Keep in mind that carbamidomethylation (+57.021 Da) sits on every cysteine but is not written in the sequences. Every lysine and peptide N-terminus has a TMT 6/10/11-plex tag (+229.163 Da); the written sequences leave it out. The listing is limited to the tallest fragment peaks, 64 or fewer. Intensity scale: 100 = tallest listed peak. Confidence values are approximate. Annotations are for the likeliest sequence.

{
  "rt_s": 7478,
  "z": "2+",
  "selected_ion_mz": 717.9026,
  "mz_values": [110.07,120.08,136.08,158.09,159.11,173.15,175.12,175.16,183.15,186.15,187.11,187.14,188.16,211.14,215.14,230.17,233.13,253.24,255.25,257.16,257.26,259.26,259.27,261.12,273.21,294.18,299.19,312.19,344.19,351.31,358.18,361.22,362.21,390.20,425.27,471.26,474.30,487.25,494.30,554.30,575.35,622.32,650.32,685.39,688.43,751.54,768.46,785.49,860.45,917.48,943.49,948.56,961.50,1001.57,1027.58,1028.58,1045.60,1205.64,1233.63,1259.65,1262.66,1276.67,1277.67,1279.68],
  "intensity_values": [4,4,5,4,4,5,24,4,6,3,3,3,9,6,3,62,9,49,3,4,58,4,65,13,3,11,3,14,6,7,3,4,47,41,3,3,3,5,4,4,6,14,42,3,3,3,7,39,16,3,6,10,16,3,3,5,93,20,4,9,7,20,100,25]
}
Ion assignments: y1 (175.12); y3 (361.22); y4 (474.30); y5 (575.35); y6 (688.43); y7 (785.49); y8 (948.56); y9 (1045.60); b1 (390.20); b2 (487.25); b3 (650.32); b5 (860.45); b6 (961.50); y1-NH3 (158.09); y2-NH3 (257.16); y3-NH3 (344.19); y7-NH3 (768.46); y9-NH3 (1028.58); b6-H2O (943.49); a1 (362.21); a3 (622.32); SV-CO internal (159.11); PL-CO internal (183.15); SV internal (187.11); LT-CO internal (187.14); PL internal (211.14); LT internal (215.14); PY-CO internal (233.13); PY internal (261.12); PLT-H2O internal (294.18); PLT internal (312.19); PYP internal (358.18); PLTI internal (425.27); PYPL internal (471.26); PYPLTI internal (685.39); Imm-Y (136.08); cleaved tag (230.17)
Proposed peptide: CPYPLTISVR (0.99)
PTMs: only the fixed ones
Chemical formula: C62[13C]4H108N15[15N]O17S
Intensity explained: 56%
Cleavages seen: 8 of 9
Protein: SUEL-type lectin domain-containing protein (MGAL_10B065918, A0A8B6CG91)
Protein's organism: Mytilus galloprovincialis
Precursor neutral mass: 1433.791 Da

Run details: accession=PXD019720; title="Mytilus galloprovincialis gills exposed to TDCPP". Sample from Mytilus galloprovincialis. The sample: run type: fraction series; material: gills; mixed conditions: control, solvent control (acetone) and TDCPP 10 µg/L at 7 and 28 days; extract: high pH reversed-phase peptide fraction; fraction: fraction 6. Proteolysis was carried out with trypsin. The data come from LTQ Orbitrap Elite.